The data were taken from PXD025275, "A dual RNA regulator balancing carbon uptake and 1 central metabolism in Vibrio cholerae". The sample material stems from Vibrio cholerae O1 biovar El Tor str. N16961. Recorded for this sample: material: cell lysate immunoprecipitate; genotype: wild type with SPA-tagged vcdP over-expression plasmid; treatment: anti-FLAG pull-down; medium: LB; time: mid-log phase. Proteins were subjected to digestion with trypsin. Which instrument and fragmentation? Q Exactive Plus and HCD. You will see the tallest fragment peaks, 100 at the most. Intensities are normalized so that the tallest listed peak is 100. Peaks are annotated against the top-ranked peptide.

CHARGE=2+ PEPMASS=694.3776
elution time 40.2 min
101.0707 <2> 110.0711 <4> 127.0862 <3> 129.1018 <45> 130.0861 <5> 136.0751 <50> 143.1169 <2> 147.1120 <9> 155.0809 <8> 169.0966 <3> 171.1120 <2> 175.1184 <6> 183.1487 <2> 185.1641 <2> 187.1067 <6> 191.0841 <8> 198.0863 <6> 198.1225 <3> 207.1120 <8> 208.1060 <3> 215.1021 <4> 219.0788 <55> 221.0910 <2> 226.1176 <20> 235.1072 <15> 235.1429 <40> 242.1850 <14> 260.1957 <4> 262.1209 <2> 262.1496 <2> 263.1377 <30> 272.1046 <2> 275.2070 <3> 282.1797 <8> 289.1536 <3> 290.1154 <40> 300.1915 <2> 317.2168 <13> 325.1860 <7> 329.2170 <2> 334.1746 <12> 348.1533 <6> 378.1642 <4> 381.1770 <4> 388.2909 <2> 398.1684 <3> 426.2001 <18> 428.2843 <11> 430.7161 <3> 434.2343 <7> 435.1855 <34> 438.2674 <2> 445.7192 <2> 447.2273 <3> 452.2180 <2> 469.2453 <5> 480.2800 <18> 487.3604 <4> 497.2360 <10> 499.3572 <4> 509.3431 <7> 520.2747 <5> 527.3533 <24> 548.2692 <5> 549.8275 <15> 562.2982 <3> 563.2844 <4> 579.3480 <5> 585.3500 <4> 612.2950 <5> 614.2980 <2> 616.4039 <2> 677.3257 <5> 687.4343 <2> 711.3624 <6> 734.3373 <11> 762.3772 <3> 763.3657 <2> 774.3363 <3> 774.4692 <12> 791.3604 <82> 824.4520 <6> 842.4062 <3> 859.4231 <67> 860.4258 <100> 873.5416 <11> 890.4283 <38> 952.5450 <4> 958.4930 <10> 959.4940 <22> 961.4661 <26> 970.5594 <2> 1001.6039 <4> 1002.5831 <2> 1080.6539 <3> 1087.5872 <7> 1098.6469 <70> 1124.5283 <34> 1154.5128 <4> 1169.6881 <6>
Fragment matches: 147.11: y1; 275.21: y2; 388.29: y3; 487.36: y4; 616.40: y5; 687.43: y6; 774.47: y7; 873.54: y8; 1001.60: y9; 1098.65: y10; 549.83: y10++; 1169.69: y11; 585.35: y11++; 219.08: b2; 290.12: b3; 614.30: b6; 129.10: y1-H2O; 130.09: y1-NH3; 1080.65: y10-H2O; 155.08: b2-CH4SO; 226.12: b3-CH4SO; 272.10: b3-H2O; 191.08: a2; 262.12: a3; 325.19: int PQV; 612.30: int PQVSAE; 101.07: imm(Q)
Ranked matches:
1. M[Oxidation]AAPQVSAEVLKK (fairly high, 90%)
Calculated monoisotopic mass: 1386.7541 Da
Mass error: -9.7 ppm
Share of listed intensity explained: 28%
Residues whose order the peaks leave open: M1-A2